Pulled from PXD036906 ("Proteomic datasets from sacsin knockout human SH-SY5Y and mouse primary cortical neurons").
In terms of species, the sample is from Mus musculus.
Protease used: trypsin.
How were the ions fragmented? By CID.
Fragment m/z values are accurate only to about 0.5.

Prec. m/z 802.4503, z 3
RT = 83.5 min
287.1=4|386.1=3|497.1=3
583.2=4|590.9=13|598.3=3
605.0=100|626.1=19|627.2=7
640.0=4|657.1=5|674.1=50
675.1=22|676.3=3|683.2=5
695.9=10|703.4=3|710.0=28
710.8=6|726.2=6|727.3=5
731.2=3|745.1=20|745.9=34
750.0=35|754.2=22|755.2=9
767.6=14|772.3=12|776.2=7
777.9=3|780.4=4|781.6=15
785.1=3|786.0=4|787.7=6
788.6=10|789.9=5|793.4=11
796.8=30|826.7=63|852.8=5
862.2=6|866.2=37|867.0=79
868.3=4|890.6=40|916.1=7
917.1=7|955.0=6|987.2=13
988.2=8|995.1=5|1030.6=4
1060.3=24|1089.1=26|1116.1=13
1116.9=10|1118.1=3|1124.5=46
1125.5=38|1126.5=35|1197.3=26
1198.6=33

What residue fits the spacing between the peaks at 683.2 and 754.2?
Observed difference: 71.0. Matching residue: alanine (A). Residue mass: 71.0.

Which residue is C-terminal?
Arginine, i.e. R.

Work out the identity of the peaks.
287.1 b1, 497.1 b3, 605.0 b8(2+), 626.1 b4, 627.2 b4 iso1, 657.1 y6-17, 674.1 y6, 675.1 y6 iso1, 683.2 b5, 710.0 b10(2+), 726.2 a6, 745.9 b11(2+), 754.2 b6, 755.2 b6 iso1, 777.9 y12(2+), 785.1 y7-18, 793.4 b12-17(2+) or b12-18(2+), 826.7 y13(2+), 852.8 y14-18(2+), 867.0 b13(2+), 890.6 y15(2+), 916.1 y8, 955.0 y16(2+), 987.2 y9, 988.2 y9 iso1, 1030.6 b16(2+), 1060.3 y18(2+), 1116.1 b18(2+), 1197.3 y11

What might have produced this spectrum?
[TMT6plex]-GPLEGAPK[TMT6plex]PIAIEPC[Carbamidomethyl]AGNR, 99%

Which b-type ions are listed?
b1, b3, b4, b5, b6, b8, b10, b11, b13, b16 and b18.

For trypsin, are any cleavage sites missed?
Missed sites: 0.

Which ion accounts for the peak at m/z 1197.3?
For m/z 1197.3, the assignment is y11: the last 11 residues (PIAIEPCAGNR), charge 1+.